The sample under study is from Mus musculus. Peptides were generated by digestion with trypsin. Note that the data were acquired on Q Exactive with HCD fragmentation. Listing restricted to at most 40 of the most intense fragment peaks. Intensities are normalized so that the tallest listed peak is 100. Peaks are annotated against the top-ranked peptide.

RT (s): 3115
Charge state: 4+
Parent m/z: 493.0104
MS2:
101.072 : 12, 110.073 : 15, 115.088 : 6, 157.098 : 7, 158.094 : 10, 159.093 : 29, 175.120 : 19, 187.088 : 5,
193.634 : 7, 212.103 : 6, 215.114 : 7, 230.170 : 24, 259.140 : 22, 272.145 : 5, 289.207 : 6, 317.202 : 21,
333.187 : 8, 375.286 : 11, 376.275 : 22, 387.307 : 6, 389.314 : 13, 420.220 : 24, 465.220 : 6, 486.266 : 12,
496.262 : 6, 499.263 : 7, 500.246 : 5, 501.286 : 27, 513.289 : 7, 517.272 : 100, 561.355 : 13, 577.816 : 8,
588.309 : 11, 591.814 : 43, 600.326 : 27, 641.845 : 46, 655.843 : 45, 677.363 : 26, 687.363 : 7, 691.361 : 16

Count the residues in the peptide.
The peptide has 16 residues.

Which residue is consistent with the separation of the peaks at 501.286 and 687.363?
For a gap of 186.077, the match is tryptophan (W), with residue mass 186.079.

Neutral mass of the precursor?
Result 1968.012 Da; calc: (m/z − 1.00728) × 4.

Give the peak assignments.
101.072,Imm-Q
158.094,y1-NH3
159.093,Imm-W
175.120,y1
212.103,int PN
215.114,y2-NH3
230.170,cleaved tag
259.140,y5++
289.207,a1
317.202,b1
333.187,y3
420.220,y4
486.266,b6++
496.262,int QRPN
499.263,y5-H2O
500.246,y5-NH3
501.286,b3
517.272,y5
588.309,y6
591.814,b8++
655.843,b9++
687.363,b4
691.361,b10++

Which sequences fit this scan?
(+229.16)-SPSWQRPNQAAPSTGR, probability 0.99

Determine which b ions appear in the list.
b1, b3, b4, b6, b8, b9 and b10.

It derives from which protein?
PDZ and LIM domain protein 5 (Pdlim5, Q8CI51), residues 359 to 374.